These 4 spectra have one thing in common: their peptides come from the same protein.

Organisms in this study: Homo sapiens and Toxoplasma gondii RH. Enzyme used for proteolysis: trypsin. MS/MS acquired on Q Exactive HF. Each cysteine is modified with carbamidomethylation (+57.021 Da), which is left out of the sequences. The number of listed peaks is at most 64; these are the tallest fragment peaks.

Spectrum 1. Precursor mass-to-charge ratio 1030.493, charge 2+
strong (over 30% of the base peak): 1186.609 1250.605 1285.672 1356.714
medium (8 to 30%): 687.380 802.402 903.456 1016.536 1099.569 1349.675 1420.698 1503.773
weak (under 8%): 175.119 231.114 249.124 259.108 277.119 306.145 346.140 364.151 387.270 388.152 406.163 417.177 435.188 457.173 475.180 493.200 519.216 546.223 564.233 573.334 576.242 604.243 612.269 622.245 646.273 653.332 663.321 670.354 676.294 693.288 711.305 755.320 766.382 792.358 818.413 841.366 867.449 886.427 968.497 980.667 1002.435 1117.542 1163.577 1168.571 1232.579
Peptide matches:
1) EFESFAVSM(+15.99)LTDNGEVLR, 99%
Explained peaks: 175.119 = y1 | 387.270 = y3 | 573.334 = y5 | 687.380 = y6 | 802.402 = y7 | 903.456 = y8 | 1016.536 = y9 | 1163.577 = y10 | 1250.605 = y11 | 1349.675 = y12 | 1420.698 = y13 | 277.119 = b2 | 406.163 = b3 | 493.200 = b4 | 711.305 = b6 | 670.354 = y6-17 | 886.427 = y8-17 | 1099.569 = y10-64 | 1186.609 = y11-64 | 1232.579 = y11-18 | 1285.672 = y12-64 | 1356.714 = y13-64 | 1503.773 = y14-64 | 259.108 = b2-18 | 388.152 = b3-18 | 475.180 = b4-18 | 622.245 = b5-18 | 693.288 = b6-18 | 792.358 = b7-18 | 249.124 = a2 | 306.145 = internal SFA | 346.140 = internal FES-18 | 364.151 = internal FES | 435.188 = internal ESFA

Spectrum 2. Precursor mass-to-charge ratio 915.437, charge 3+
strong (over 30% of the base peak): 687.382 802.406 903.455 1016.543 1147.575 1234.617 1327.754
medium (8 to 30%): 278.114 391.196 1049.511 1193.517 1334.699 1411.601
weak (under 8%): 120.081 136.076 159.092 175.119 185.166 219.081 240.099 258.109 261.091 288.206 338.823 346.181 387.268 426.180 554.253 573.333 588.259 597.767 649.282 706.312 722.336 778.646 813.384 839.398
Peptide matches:
1) EQWEKEFESFAVSMLTDNGEVLR, 99%
Explained peaks: 175.119 = y1 | 288.206 = y2 | 387.268 = y3 | 573.333 = y5 | 687.382 = y6 | 802.406 = y7 | 903.455 = y8 | 1016.543 = y9 | 1147.575 = y10 | 1234.617 = y11 | 258.109 = b2 | 1193.517 = b9 | 1411.601 = b11 | 706.312 = b11^2+ | 240.099 = b2-18 | 426.180 = b3-18 | 588.259 = b9-18^2+ | 219.081 = internal SM | 346.181 = internal MLT | 120.081 = imm. F | 159.092 = imm. W

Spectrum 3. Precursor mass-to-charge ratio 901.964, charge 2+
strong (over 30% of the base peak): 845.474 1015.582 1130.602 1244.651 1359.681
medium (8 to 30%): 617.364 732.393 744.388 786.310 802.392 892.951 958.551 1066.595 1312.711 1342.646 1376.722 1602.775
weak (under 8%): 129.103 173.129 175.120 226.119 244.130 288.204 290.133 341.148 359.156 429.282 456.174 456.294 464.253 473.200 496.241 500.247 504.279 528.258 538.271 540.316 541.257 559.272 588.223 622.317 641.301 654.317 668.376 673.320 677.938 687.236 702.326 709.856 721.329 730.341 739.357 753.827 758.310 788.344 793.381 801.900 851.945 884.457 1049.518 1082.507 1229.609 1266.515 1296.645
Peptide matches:
1) TVDKDNDGLLDLSEIR, 99%
Explained peaks: 175.120 = y1 | 288.204 = y2 | 504.279 = y4 | 617.364 = y5 | 732.393 = y6 | 845.474 = y7 | 958.551 = y8 | 1015.582 = y9 | 1130.602 = y10 | 1244.651 = y11 | 1359.681 = y12 | 744.388 = y13^2+ | 801.900 = y14^2+ | 559.272 = b5 | 673.320 = b6 | 788.344 = b7 | 1342.646 = y12-17 | 793.381 = y14-17^2+ | 541.257 = b5-18 | 173.129 = a2 | 892.951 = p-18^2+ | 244.130 = internal DK | 359.156 = internal DKD | 473.200 = internal DKDN

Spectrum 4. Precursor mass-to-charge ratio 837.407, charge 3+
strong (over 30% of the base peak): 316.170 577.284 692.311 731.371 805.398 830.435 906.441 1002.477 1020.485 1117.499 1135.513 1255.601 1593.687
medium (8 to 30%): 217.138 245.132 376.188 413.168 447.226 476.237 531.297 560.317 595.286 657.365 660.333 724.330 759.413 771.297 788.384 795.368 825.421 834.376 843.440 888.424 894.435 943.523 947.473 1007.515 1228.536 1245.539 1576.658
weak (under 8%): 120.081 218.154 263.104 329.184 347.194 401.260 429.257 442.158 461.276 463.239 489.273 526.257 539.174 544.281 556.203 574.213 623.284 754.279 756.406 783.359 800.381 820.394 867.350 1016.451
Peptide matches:
1) MLALFDLIDTNQDNTIDTEEAK, 99%
Explained peaks: 218.154 = y2 | 347.194 = y3 | 476.237 = y4 | 577.284 = y5 | 692.311 = y6 | 805.398 = y7 | 906.441 = y8 | 1020.485 = y9 | 1135.513 = y10 | 1593.687 = y14 | 245.132 = b2 | 316.170 = b3 | 429.257 = b4 | 329.184 = y3-18 | 888.424 = y8-18 | 1002.477 = y9-18 | 1117.499 = y10-18 | 623.284 = y11-18^2+ | 1576.658 = y14-17 | 217.138 = a2 | 401.260 = a4 | 1255.601 = p^2+ | 263.104 = internal FD | 376.188 = internal LFD | 447.226 = internal ALFD | 489.273 = internal LFDL | 120.081 = imm. F

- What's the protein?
  Calcium-binding protein TgpCaBP (TGRH88_074190, A0A7J6K452, Toxoplasma gondii).

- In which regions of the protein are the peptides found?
  MLALFDLIDTNQDNTIDTEEAK (82-103), TVDKDNDGLLDLSEIR (164-179), EQWEKEFESFAVSMLTDNGEVLR (283-305), EFESFAVSMLTDNGEVLR (288-305).

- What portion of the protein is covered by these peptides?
  61/335 residues (18%).